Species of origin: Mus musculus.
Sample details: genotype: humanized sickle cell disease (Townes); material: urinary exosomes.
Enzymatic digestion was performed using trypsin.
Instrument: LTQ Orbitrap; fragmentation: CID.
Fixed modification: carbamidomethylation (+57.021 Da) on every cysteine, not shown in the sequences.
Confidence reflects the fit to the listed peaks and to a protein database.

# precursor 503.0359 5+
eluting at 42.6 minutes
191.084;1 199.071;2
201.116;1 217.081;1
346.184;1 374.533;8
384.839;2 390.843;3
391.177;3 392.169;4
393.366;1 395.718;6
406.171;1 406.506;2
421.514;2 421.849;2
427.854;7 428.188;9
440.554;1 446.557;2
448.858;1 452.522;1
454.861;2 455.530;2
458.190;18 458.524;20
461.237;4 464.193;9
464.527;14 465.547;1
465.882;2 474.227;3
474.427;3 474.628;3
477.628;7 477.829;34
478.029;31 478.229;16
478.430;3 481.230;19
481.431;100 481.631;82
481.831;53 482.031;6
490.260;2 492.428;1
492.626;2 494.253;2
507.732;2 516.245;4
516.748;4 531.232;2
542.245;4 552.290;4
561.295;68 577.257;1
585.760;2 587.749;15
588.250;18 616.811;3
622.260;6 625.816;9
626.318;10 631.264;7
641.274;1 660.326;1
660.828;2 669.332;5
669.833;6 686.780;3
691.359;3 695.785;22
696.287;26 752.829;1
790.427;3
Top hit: FHTVRDEECSELSMVADKTEK
Confidence: 0.90
Other candidates: none
Formula: C104H167N29O39S2 | Explained intensity: 36% | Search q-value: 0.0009 | Precursor neutral mass: 2510.143 Da
Interpreted peaks:
- 346.18: y6^2+
- 374.53: y10^3+
- 392.17: b9^3+
- 395.72: y7^2+
- 446.56: y12^3+
- 461.24: y8^2+
- 464.19: b11^3+
- 464.53: b11^3+ 13C
- 507.73: b8^2+
- 552.29: y10-H2O^2+
- 561.30: y10^2+
- 587.75: b9^2+
- 588.25: b9^2+ 13C
- 616.81: y11-H2O^2+
- 622.26: b10-H2O^2+
- 625.82: y11^2+
- 626.32: y11^2+ 13C
- 631.26: b10^2+
- 660.33: y12-H2O^2+
- 660.83: y12-H2O^2+ 13C
- 669.33: y12^2+
- 669.83: y12^2+ 13C
- 686.78: b11-H2O^2+
- 691.36: y6
- 695.79: b11^2+
- 696.29: b11^2+ 13C
- 790.43: y7